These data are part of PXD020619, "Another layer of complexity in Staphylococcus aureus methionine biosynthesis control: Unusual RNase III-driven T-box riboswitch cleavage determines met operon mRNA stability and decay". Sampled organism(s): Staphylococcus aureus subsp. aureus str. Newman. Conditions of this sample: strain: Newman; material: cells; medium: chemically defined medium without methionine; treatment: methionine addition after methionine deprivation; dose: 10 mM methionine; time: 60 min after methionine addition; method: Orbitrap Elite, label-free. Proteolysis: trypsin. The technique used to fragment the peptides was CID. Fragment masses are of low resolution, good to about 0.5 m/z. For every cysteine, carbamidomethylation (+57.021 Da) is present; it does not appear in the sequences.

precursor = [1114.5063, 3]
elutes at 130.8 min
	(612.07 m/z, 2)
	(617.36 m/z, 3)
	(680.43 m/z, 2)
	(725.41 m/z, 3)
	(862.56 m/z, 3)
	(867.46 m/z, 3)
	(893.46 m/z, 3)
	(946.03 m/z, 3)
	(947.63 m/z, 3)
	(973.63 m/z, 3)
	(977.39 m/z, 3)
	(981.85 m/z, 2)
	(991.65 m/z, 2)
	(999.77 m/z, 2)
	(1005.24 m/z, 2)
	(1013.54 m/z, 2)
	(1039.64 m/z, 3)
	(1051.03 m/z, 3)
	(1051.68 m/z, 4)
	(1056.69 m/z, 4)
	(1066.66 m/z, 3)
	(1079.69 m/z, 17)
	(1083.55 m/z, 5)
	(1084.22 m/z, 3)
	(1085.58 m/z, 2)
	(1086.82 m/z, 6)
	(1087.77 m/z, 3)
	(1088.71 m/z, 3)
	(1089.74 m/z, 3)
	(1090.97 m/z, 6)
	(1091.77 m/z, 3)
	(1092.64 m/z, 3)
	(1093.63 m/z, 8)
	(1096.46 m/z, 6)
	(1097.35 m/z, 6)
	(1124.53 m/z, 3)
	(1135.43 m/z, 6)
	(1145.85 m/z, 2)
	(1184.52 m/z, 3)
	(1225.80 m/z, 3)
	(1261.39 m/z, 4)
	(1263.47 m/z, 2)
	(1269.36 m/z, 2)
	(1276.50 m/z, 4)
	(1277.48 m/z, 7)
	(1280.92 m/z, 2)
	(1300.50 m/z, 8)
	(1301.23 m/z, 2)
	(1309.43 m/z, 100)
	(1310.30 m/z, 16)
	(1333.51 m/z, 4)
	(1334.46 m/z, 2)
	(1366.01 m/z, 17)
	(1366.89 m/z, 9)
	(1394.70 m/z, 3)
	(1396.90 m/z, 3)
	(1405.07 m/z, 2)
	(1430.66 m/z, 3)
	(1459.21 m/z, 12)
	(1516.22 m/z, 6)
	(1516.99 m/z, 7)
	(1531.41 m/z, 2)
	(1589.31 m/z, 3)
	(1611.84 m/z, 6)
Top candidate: YFDGELPAYQGPLHELDEEM[+15.9949]EAMALETVK (confidence 0.85)
Modified residues: oxidation on M20 | Monoisotopic mass: 3340.5156 Da | Error: -5.5 ppm | Protein: Methionine--tRNA ligase (metG, P67578) | Order not fixed by the main ion series: Y1-E5, P7-A8, P12-L13, H14-M20, A22-K29
Fragment annotation: 862.56 y8 | 991.65 y9 | 946.03 y16²⁺ | 1051.03 y18²⁺ | 1079.69 y19²⁺ | 1309.43 y23²⁺ | 1366.01 y24²⁺ | 725.41 b6 | 893.46 b8 | 1056.69 b9 | 1184.52 b10 | 1093.63 b19-H2O²⁺ | 1300.50 y23-H2O²⁺ or y23-NH3²⁺